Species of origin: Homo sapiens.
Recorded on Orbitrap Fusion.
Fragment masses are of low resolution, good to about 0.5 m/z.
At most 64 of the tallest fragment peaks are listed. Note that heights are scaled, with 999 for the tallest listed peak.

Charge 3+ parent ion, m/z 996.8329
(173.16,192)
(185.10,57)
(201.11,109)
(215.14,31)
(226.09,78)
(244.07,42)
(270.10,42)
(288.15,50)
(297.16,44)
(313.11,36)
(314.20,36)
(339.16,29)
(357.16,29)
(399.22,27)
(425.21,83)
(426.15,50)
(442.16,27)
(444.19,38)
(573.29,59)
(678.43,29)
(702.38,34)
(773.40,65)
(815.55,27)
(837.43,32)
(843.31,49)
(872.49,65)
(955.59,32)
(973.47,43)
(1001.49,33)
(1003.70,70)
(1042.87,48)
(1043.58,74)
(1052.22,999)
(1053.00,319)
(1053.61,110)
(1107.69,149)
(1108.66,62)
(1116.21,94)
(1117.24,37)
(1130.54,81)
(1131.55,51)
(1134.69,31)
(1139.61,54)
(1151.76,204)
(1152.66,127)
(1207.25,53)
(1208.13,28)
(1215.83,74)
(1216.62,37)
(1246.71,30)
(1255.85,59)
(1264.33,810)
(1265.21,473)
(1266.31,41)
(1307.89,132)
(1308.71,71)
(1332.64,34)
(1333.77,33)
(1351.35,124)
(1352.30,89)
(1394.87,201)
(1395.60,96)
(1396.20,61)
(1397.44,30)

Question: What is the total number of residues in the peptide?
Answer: Its length is 27 residues.

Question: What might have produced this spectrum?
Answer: SLSSSPQAQPPR[Label:13C(6)15N(4)]PAELSDEEVAELFQR[Label:13C(6)15N(4)] (confident, 99%)

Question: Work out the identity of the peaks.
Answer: 173.16 (a2); 185.10 (y1); 201.11 (b2); 270.10 (b3-H2O); 288.15 (b3); 313.11 (y2); 357.16 (b4-H2O); 442.16 (y3-H2O); 444.19 (b5-H2O); 573.29 (y4); 702.38 (y5); 773.40 (y6); 1001.49 (y8); 1003.70 (y17++); 1052.22 (y18++); 1116.21 (y19++); 1130.54 (y9); 1131.55 (y9 13C); 1151.76 (y20++); 1215.83 (y21++); 1246.71 (b12); 1264.33 (y22++); 1307.89 (y23++); 1332.64 (y11); 1333.77 (y11 13C); 1351.35 (y24++); 1394.87 (y25++)

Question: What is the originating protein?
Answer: GRIP1-associated protein 1 (GRIPAP1, Q4V328), residues 688 to 714.